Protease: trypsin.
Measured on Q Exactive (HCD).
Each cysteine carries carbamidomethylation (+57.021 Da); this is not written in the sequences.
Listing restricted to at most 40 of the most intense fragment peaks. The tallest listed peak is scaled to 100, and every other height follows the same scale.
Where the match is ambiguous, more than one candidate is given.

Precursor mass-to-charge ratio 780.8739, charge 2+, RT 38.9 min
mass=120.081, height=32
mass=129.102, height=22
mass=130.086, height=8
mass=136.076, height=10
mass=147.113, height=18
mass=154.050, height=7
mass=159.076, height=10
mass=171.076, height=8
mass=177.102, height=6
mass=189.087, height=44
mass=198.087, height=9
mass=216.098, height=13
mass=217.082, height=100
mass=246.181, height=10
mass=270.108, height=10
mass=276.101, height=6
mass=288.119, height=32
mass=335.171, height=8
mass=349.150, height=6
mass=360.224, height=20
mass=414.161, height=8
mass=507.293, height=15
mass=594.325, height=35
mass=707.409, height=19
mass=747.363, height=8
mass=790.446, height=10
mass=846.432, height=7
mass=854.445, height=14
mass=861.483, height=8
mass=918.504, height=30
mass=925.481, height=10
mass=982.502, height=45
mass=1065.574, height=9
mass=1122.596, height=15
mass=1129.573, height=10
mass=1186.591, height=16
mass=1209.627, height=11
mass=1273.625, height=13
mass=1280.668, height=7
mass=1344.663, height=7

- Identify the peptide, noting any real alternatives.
  SQ(+0.98)ASGFGAM(+15.99)ISFNVK - almost certain

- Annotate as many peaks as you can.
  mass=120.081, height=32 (immonium F)
mass=129.102, height=22 (y1-H2O)
mass=130.086, height=8 (y1-NH3)
mass=136.076, height=10 (?)
mass=147.113, height=18 (y1)
mass=154.050, height=7 (?)
mass=159.076, height=10 (int. AS)
mass=171.076, height=8 (?)
mass=177.102, height=6 (?)
mass=189.087, height=44 (a2)
mass=198.087, height=9 (int. ASG-H2O)
mass=216.098, height=13 (int. ASG)
mass=217.082, height=100 (b2)
mass=246.181, height=10 (y2)
mass=270.108, height=10 (b3-H2O)
mass=276.101, height=6 (int. GAM(+15.99))
mass=288.119, height=32 (b3)
mass=335.171, height=8 (?)
mass=349.150, height=6 (int. SFN)
mass=360.224, height=20 (y3)
mass=414.161, height=8 (b5-H2O)
mass=507.293, height=15 (y4)
mass=594.325, height=35 (y5)
mass=707.409, height=19 (y6)
mass=747.363, height=8 (?)
mass=790.446, height=10 (y7-CH4SO)
mass=846.432, height=7 (?)
mass=854.445, height=14 (y7)
mass=861.483, height=8 (y8-CH4SO)
mass=918.504, height=30 (y9-CH4SO)
mass=925.481, height=10 (y8)
mass=982.502, height=45 (y9)
mass=1065.574, height=9 (y10-CH4SO)
mass=1122.596, height=15 (y11-CH4SO)
mass=1129.573, height=10 (y10)
mass=1186.591, height=16 (y11)
mass=1209.627, height=11 (y12-CH4SO)
mass=1273.625, height=13 (y12)
mass=1280.668, height=7 (y13-CH4SO)
mass=1344.663, height=7 (y13)

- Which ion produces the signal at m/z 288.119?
  At m/z 288.119 the ion is b3, which denotes the first 3 residues (SQA), charge 1+.

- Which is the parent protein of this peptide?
  Cys/Met metabolism pyridoxal-phosphate-dependent protein (Cthe_2799, A3DJ69, Acetivibrio thermocellus), residues 297 to 311.

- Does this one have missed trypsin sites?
  Missed cleavages: none.

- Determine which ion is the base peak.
  The ion b2 accounts for m/z 217.082: the first 2 residues (SQ), charge 1+.